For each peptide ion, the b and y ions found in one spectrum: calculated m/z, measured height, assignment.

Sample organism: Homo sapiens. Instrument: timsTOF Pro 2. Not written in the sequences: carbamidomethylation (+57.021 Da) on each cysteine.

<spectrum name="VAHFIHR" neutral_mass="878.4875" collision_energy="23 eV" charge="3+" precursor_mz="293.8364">
<peaks>
  <p mz="308.172" intensity="23" ion="b3"/>
  <p mz="312.178" intensity="22" ion="y2"/>
  <p mz="355.198" intensity="19" ion="y5²⁺"/>
  <p mz="390.717" intensity="42" ion="y6²⁺"/>
  <p mz="425.262" intensity="55" ion="y3"/>
  <p mz="572.330" intensity="100" ion="y4"/>
  <p mz="709.389" intensity="10" ion="y5"/>
</peaks>
</spectrum>

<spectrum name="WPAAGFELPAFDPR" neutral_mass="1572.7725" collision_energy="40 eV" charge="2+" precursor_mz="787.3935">
<peaks>
  <p mz="272.172" intensity="100" ion="y2"/>
  <p mz="284.139" intensity="46" ion="b2"/>
  <p mz="355.176" intensity="91" ion="b3"/>
  <p mz="387.199" intensity="41" ion="y3"/>
  <p mz="426.214" intensity="71" ion="b4"/>
  <p mz="483.235" intensity="26" ion="b5"/>
  <p mz="605.304" intensity="36" ion="y5"/>
  <p mz="630.303" intensity="48" ion="b6"/>
  <p mz="702.357" intensity="73" ion="y6"/>
  <p mz="759.346" intensity="42" ion="b7"/>
  <p mz="815.441" intensity="21" ion="y7"/>
  <p mz="872.430" intensity="35" ion="b8"/>
  <p mz="944.484" intensity="50" ion="y8"/>
  <p mz="1091.552" intensity="32" ion="y9"/>
  <p mz="1148.573" intensity="38" ion="y10"/>
  <p mz="1219.611" intensity="29" ion="y11"/>
  <p mz="1290.648" intensity="35" ion="y12"/>
  <p mz="1302.615" intensity="64" ion="b12"/>
  <p mz="1387.700" intensity="59" ion="y13"/>
</peaks>
</spectrum>

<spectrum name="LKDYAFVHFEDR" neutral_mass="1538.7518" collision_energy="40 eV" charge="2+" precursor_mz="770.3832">
<peaks>
  <p mz="357.213" intensity="41" ion="b3"/>
  <p mz="520.277" intensity="63" ion="b4"/>
  <p mz="566.257" intensity="92" ion="y4"/>
  <p mz="591.314" intensity="67" ion="b5"/>
  <p mz="703.316" intensity="100" ion="y5"/>
  <p mz="738.382" intensity="59" ion="b6"/>
  <p mz="802.384" intensity="60" ion="y6"/>
  <p mz="949.453" intensity="41" ion="y7"/>
  <p mz="974.509" intensity="34" ion="b8"/>
  <p mz="1298.580" intensity="62" ion="y10"/>
</peaks>
</spectrum>

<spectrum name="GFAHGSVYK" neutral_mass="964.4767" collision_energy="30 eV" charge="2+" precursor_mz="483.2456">
<peaks>
  <p mz="413.193" intensity="82" ion="b4"/>
  <p mz="553.298" intensity="83" ion="y5"/>
  <p mz="557.247" intensity="80" ion="b6"/>
  <p mz="656.315" intensity="95" ion="b7"/>
  <p mz="690.357" intensity="63" ion="y6"/>
  <p mz="761.394" intensity="100" ion="y7"/>
</peaks>
</spectrum>

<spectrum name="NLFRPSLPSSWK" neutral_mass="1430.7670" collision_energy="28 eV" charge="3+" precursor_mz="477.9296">
<peaks>
  <p mz="266.156" intensity="6" ion="b4²⁺"/>
  <p mz="302.658" intensity="100" ion="y5²⁺"/>
  <p mz="333.192" intensity="36" ion="y2"/>
  <p mz="420.224" intensity="44" ion="y3"/>
  <p mz="507.256" intensity="37" ion="y4"/>
  <p mz="529.293" intensity="63" ion="y9²⁺"/>
  <p mz="602.827" intensity="76" ion="y10²⁺"/>
  <p mz="604.309" intensity="84" ion="y5"/>
  <p mz="628.357" intensity="34" ion="b5"/>
  <p mz="643.338" intensity="50" ion="b11²⁺"/>
  <p mz="659.369" intensity="81" ion="y11²⁺"/>
  <p mz="715.389" intensity="45" ion="b6"/>
  <p mz="717.393" intensity="41" ion="y6"/>
  <p mz="804.425" intensity="47" ion="y7"/>
  <p mz="828.473" intensity="37" ion="b7"/>
  <p mz="901.478" intensity="30" ion="y8"/>
</peaks>
</spectrum>

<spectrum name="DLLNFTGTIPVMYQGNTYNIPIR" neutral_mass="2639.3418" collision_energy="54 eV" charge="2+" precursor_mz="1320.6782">
<peaks>
  <p mz="385.256" intensity="80" ion="y3"/>
  <p mz="456.245" intensity="90" ion="b4"/>
  <p mz="498.340" intensity="44" ion="y4"/>
  <p mz="612.383" intensity="50" ion="y5"/>
  <p mz="704.361" intensity="100" ion="b6"/>
  <p mz="775.446" intensity="37" ion="y6"/>
  <p mz="862.430" intensity="65" ion="b8"/>
  <p mz="975.515" intensity="46" ion="b9"/>
  <p mz="1047.558" intensity="49" ion="y9"/>
  <p mz="1171.636" intensity="53" ion="b11"/>
  <p mz="1175.617" intensity="17" ion="y10"/>
  <p mz="1302.676" intensity="24" ion="b12"/>
  <p mz="1469.721" intensity="40" ion="y12"/>
</peaks>
</spectrum>

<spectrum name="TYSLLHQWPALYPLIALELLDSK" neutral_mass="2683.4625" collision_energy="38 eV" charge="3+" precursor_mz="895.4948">
<peaks>
  <p mz="349.172" intensity="70" ion="y3"/>
  <p mz="462.256" intensity="48" ion="y4"/>
  <p mz="575.340" intensity="35" ion="y5"/>
  <p mz="599.306" intensity="88" ion="b10²⁺"/>
  <p mz="606.366" intensity="100" ion="y11²⁺"/>
  <p mz="687.898" intensity="55" ion="y12²⁺"/>
  <p mz="704.383" intensity="64" ion="y6"/>
  <p mz="715.377" intensity="63" ion="b6"/>
  <p mz="737.380" intensity="59" ion="b12²⁺"/>
  <p mz="888.504" intensity="41" ion="y8"/>
  <p mz="1001.588" intensity="30" ion="y9"/>
  <p mz="1029.515" intensity="29" ion="b8"/>
  <p mz="1211.725" intensity="40" ion="y11"/>
  <p mz="1310.689" intensity="33" ion="b11"/>
  <p mz="1487.872" intensity="35" ion="y13"/>
</peaks>
</spectrum>

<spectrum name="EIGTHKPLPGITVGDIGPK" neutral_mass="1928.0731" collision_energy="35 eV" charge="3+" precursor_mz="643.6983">
<peaks>
  <p mz="301.187" intensity="46" ion="y3"/>
  <p mz="414.271" intensity="59" ion="y4"/>
  <p mz="515.788" intensity="38" ion="b10²⁺"/>
  <p mz="527.301" intensity="68" ion="y11²⁺"/>
  <p mz="538.262" intensity="31" ion="b5"/>
  <p mz="572.330" intensity="97" ion="b11²⁺"/>
  <p mz="586.320" intensity="44" ion="y6"/>
  <p mz="622.854" intensity="39" ion="b12²⁺"/>
  <p mz="666.357" intensity="49" ion="b6"/>
  <p mz="685.388" intensity="65" ion="y7"/>
  <p mz="758.412" intensity="56" ion="b15²⁺"/>
  <p mz="763.410" intensity="50" ion="b7"/>
  <p mz="764.946" intensity="73" ion="y15²⁺"/>
  <p mz="786.436" intensity="100" ion="y8"/>
  <p mz="843.981" intensity="54" ion="y17²⁺"/>
  <p mz="876.494" intensity="14" ion="b8"/>
  <p mz="899.520" intensity="6" ion="y9"/>
  <p mz="900.523" intensity="40" ion="y18²⁺"/>
  <p mz="956.541" intensity="30" ion="y10"/>
  <p mz="1030.568" intensity="24" ion="b10"/>
  <p mz="1053.594" intensity="34" ion="y11"/>
  <p mz="1143.652" intensity="25" ion="b11"/>
  <p mz="1166.678" intensity="6" ion="y12"/>
</peaks>
</spectrum>

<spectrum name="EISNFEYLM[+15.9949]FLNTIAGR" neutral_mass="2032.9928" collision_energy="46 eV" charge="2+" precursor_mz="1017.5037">
<peaks>
  <p mz="303.178" intensity="75" ion="y3"/>
  <p mz="330.166" intensity="62" ion="b3"/>
  <p mz="416.262" intensity="64" ion="y4"/>
  <p mz="517.309" intensity="80" ion="y5"/>
  <p mz="591.277" intensity="26" ion="b5"/>
  <p mz="631.352" intensity="68" ion="y6"/>
  <p mz="720.320" intensity="33" ion="b6"/>
  <p mz="744.436" intensity="37" ion="y7"/>
  <p mz="883.383" intensity="63" ion="b7"/>
  <p mz="891.505" intensity="25" ion="y8"/>
  <p mz="996.467" intensity="100" ion="b8"/>
  <p mz="1038.540" intensity="67" ion="y9"/>
  <p mz="1151.624" intensity="24" ion="y10"/>
  <p mz="1314.688" intensity="31" ion="y11"/>
  <p mz="1443.730" intensity="33" ion="y12"/>
</peaks>
</spectrum>